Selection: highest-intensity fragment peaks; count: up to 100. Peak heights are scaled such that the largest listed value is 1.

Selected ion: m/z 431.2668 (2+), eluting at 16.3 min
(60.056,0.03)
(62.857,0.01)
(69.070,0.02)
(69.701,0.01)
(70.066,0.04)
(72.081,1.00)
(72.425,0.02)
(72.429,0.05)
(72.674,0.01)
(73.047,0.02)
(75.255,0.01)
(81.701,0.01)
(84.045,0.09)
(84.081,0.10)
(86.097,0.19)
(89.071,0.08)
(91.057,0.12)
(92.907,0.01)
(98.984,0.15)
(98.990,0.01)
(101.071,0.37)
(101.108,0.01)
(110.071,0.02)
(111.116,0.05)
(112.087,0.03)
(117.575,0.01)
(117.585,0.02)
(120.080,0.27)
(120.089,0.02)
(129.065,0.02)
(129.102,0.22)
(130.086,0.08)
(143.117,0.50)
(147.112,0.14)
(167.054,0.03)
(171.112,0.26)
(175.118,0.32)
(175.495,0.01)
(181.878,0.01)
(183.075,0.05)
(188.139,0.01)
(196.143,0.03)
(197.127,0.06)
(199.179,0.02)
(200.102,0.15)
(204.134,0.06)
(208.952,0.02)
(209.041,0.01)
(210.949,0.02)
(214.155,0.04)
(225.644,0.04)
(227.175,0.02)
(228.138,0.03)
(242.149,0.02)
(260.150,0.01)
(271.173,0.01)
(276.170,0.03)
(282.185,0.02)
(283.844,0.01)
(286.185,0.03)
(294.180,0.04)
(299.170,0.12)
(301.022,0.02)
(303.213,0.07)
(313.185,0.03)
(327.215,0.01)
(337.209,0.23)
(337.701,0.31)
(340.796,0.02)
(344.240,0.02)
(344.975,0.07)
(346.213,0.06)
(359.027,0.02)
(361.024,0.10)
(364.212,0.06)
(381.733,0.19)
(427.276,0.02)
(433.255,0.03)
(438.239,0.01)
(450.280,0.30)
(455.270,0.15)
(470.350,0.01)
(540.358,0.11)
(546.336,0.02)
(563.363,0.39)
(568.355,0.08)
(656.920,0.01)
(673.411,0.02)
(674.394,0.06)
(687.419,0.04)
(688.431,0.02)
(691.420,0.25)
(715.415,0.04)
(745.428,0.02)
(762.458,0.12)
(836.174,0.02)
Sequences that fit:
- VAQIFKR - 99%
PTMs: none; Molecular formula: C40H68N12O9; Theoretical neutral mass: 860.5232 Da; Error: -4.8 ppm; Matched intensity: 66%; Cleavages seen: 6 of 6; From protein: 2-oxoglutarate:ferredoxin oxidoreductase delta subunit (forD, A0A0K2G932)
Fragment assignments: 175.118 = y1 | 303.213 = y2 | 450.280 = y3 | 563.363 = y4 | 282.185 = y4²⁺ | 691.420 = y5 | 346.213 = y5²⁺ | 762.458 = y6 | 381.733 = y6²⁺ | 171.112 = b2 | 299.170 = b3 | 687.419 = b6 | 286.185 = y2-NH3 | 433.255 = y3-NH3 | 546.336 = y4-NH3 | 674.394 = y5-NH3 | 337.701 = y5-NH3²⁺ | 745.428 = y6-NH3 | 143.117 = a2 | 271.173 = a3 | 200.102 = int. AQ | 214.155 = int. QI-CO | 242.149 = int. QI | 276.170 = int. FK | 313.185 = int. AQI | 72.081 = immonium V | 84.045 = immonium Q-NH3 | 84.081 = immonium K-NH3 | 86.097 = immonium L/I | 101.071 = immonium Q | 101.108 = immonium K | 112.087 = immonium R-NH3 | 120.080 = immonium F

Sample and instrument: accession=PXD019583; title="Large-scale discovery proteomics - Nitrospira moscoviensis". The sample originates from Nitrospira moscoviensis. Sample details: run type: fraction series; strain: M-1; genome: NZ_CP011801.1; material: cells; medium: NOB mineral salts medium with nitrite; setting: membrane bioreactor, steady state; extract: soluble protein fraction, high pH reversed-phase fractionated; fraction: high pH fraction 6. The protease used was trypsin. Instrument = Q Exactive.